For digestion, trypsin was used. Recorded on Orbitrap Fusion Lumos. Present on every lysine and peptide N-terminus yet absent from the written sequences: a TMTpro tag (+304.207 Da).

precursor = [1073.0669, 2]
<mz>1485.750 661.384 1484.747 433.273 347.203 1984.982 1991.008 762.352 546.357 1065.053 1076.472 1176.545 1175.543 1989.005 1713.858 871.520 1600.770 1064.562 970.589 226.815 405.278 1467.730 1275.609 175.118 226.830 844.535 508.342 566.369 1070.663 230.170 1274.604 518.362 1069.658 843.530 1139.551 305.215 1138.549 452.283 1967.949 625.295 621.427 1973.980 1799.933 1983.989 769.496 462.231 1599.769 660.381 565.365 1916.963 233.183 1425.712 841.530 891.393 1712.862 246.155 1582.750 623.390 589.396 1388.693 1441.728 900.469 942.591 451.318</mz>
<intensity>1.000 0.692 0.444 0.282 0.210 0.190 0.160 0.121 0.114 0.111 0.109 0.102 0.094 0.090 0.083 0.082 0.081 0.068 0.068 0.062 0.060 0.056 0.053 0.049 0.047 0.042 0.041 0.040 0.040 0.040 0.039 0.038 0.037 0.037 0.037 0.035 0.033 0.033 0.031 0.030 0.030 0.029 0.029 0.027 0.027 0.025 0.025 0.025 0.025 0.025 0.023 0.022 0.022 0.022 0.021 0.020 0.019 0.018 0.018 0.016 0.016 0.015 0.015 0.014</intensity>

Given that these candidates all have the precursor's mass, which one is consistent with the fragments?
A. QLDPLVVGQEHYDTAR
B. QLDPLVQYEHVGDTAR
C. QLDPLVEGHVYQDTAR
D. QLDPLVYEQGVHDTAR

Option A: QLDPLVVGQEHYDTAR. Matched b and y ions per candidate: 19 for A, 14 for B, 14 for C and 14 for D.

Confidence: almost certain
Peak annotations:
mz,ion
175.118,y1
246.155,y2
347.203,y3
462.231,y4
625.295,y5
762.352,y6
891.393,y7
1076.472,y9
1175.543,y10
1274.604,y11
1484.747,y13
1599.769,y14
1712.862,y15
433.273,b1
546.357,b2
661.384,b3
871.520,b5
970.589,b6
1069.658,b7
1467.730,y13-NH3
1582.750,y14-NH3
405.278,a1
518.362,a2
843.530,a5
942.591,a6
305.215,whole tag
1070.663,b7 13C
1176.545,y10 13C
1275.609,y11 13C